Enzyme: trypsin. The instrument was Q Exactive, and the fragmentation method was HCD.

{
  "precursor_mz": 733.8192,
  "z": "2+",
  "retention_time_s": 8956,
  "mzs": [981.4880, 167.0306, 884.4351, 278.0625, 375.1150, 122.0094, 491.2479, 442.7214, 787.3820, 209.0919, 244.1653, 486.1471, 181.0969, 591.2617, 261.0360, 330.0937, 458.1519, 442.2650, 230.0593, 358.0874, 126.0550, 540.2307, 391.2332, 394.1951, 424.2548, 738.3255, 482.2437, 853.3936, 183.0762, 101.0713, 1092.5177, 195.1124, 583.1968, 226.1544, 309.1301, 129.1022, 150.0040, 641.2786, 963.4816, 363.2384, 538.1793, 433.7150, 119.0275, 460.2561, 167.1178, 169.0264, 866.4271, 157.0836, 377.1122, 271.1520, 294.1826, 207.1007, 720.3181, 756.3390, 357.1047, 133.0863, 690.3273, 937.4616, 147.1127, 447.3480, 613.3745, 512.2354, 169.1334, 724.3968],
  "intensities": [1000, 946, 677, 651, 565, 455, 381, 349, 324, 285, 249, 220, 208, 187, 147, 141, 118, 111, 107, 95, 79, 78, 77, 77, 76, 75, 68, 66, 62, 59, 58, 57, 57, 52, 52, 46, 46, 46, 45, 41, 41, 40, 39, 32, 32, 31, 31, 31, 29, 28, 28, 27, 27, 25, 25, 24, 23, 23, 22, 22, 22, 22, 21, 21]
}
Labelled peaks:
mz,ion
101.0713,Q immonium
129.1022,y1-H2O
147.1127,y1
167.1178,PP-CO internal
181.0969,a2
195.1124,PP internal
209.0919,b2
226.1544,y2-H2O
244.1653,y2
278.0625,C[+45.9877]Q internal
294.1826,PPV internal
330.0937,a3
358.0874,b3
375.1150,PC[+45.9877]Q internal
391.2332,PPPV internal
394.1951,y7 2+
424.2548,y4-H2O
433.7150,y8-H2O 2+
442.2650,y4
442.7214,y8 2+
458.1519,a4
482.2437,y9-H2O 2+
486.1471,b4
491.2479,y9 2+
540.2307,PPPVC[+45.9877] internal
583.1968,b5
591.2617,y5
641.2786,PPVC[+45.9877]PT internal
690.3273,y6
787.3820,y7
866.4271,y8-H2O
884.4351,y8
963.4816,y9-H2O
981.4880,y9
1092.5177,y10-NH3
Possible identities:
* [-17.0265]-QPC[+45.9877]QPPPVC[+45.9877]PTPK, probability 90%
Observed mass: 1465.624 Da